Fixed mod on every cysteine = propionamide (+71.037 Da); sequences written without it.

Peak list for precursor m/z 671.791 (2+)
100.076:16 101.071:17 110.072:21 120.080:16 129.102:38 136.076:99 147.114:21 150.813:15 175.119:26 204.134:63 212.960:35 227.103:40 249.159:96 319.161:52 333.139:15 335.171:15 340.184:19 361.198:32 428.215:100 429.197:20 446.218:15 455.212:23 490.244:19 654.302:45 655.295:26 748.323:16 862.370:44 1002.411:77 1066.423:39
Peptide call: LYGM[+15.9949]NEEEWR
P(correct): 0.99
Chemical formula: C58H83N15O20S; Theoretical neutral mass: 1341.5660 Da
Fragment ions:
100.076 16 ?
101.071 17 ?
110.072 21 ?
120.080 16 ?
129.102 38 ?
136.076 99 imm(Y)
147.114 21 ?
150.813 15 ?
175.119 26 y1
204.134 63 ?
212.960 35 ?
227.103 40 ?
249.159 96 a2
319.161 52 ?
333.139 15 ?
335.171 15 ?
340.184 19 ?
361.198 32 y2
428.215 100 ?
429.197 20 ?
446.218 15 ?
455.212 23 ?
490.244 19 y3
654.302 45 ?
655.295 26 ?
748.323 16 y5
862.370 44 y6
1002.411 77 ?
1066.423 39 y8

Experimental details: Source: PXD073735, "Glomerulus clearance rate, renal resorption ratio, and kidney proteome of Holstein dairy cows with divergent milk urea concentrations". The specimen is from Bos taurus. Recorded for this sample: strain: German Holstein; material: kidney cortex and medulla; medium: total mixed ration, 15% crude protein. Digestion was done with trypsin. The peptides were measured on Q Exactive HF.